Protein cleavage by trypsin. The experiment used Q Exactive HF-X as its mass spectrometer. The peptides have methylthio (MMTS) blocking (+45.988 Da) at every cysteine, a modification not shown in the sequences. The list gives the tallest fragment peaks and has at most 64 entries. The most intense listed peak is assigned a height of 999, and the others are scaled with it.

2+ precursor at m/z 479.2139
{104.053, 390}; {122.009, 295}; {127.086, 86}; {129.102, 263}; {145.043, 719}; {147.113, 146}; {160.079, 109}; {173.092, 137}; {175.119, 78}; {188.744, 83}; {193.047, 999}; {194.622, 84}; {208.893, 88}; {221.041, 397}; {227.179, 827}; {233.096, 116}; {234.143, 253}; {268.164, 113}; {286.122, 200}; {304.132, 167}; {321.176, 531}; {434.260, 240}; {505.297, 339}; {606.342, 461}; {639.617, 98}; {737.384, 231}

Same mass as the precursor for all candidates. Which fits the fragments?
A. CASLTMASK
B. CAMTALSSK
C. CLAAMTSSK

Answer: B
A count of matched b and y ions gives 4 for A, 8 for B and 3 for C.

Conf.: confident, 99%
What each peak is:
  147.113 y1
  234.143 y2
  321.176 y3
  434.260 y4
  505.297 y5
  606.342 y6
  737.384 y7
  221.041 b2
  129.102 y1-18
  122.009 a1
  193.047 a2
  173.092 internal TA
  233.096 internal MT
  286.122 internal AMT-18
  304.132 internal AMT
  104.053 immonium M